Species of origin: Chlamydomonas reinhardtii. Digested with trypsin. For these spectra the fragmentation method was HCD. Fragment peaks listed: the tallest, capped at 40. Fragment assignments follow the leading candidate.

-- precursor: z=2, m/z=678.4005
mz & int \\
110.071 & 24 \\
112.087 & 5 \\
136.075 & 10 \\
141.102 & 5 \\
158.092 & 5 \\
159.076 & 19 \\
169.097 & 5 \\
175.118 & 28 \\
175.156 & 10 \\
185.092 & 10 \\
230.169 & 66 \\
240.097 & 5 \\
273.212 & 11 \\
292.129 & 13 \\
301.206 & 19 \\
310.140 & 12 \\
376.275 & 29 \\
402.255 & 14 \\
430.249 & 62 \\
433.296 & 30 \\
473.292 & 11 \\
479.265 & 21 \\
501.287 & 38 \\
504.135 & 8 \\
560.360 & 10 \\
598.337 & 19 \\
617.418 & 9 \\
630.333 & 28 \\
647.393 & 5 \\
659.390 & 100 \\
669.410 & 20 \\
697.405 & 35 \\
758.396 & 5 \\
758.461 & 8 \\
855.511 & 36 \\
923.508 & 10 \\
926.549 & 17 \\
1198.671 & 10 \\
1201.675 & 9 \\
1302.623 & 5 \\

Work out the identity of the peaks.
376.275 = y1 | 433.296 = y2 | 659.390 = y4 | 758.461 = y5 | 855.511 = y6 | 926.549 = y7 | 301.206 = b1 | 430.249 = b2 | 501.287 = b3 | 598.337 = b4 | 697.405 = b5 | 923.508 = b7 | 273.212 = a1 | 402.255 = a2 | 473.292 = a3 | 669.410 = a5 | 141.102 = int AP-CO | 169.097 = int AP | 230.169 = intact tag

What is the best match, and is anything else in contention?
(tmt)-AEAPVPEGK(tmt)
Chance of being right: 0.99